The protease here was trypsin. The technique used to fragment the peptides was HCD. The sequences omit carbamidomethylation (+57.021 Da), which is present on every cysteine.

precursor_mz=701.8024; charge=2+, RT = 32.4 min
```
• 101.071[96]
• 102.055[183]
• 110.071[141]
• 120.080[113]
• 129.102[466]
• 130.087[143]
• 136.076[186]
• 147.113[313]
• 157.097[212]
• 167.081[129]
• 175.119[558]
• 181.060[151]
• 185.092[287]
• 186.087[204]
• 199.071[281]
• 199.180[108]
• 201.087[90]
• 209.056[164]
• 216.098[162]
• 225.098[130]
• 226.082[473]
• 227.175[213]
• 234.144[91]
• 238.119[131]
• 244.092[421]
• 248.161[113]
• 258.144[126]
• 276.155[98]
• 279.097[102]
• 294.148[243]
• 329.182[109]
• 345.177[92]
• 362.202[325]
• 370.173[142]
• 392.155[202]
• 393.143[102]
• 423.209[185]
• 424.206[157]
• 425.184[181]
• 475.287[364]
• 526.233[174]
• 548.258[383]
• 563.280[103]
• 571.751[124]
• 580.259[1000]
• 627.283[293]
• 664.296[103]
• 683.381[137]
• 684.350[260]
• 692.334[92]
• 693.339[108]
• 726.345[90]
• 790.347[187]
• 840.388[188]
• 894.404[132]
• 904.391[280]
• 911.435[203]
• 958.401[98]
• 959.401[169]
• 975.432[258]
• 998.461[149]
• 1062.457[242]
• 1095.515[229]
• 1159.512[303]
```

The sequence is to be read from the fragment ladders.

Charge 2+ and m/z 701.8024 put the neutral mass of the precursor at 1401.590 Da.

Reading the y ions from the C-terminus, with water plus a proton (19.018) as the start:
y1 147.113: +128.095 = K
y2 294.148: +147.035 = M(+15.99)
y3 425.184: +131.036 = M
y4 526.233: +101.049 = T
y5 627.283: +101.050 = T
y6 790.347: +163.064 = Y
y7 904.391: +114.044 = N
y8 975.432: +71.041 = A
y9 1062.457: +87.025 = S
y10 1159.512: +97.055 = P
MH+ exceeds the last y ion by 243.09, corresponding to a gap, perhaps D + Q, or E + N, or G + W

Result: [gap 243.09]PSANYTTMM[Oxidation]K, incomplete where a mass is shown.

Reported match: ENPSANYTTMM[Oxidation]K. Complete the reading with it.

243.09 Da is EN, whose residues add up to 243.086.
The whole peptide comes to 1401.590 Da, against 1401.590 measured.

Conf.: 0.95
Fragment ions:
147.113 → y1
294.148 → y2
425.184 → y3
526.233 → y4
627.283 → y5
790.347 → y6
904.391 → y7
975.432 → y8
1062.457 → y9
1159.512 → y10
580.259 → y10²⁺
244.092 → b2
129.102 → y1-H2O
130.087 → y1-NH3
726.345 → y6-CH4SO
840.388 → y7-CH4SO
958.401 → y8-NH3
998.461 → y9-CH4SO
1095.515 → y10-CH4SO
548.258 → y10-CH4SO²⁺
571.751 → y10-NH3²⁺
226.082 → b2-H2O
102.055 → a1
216.098 → a2
370.173 → NPSA internal
136.076 → Imm-Y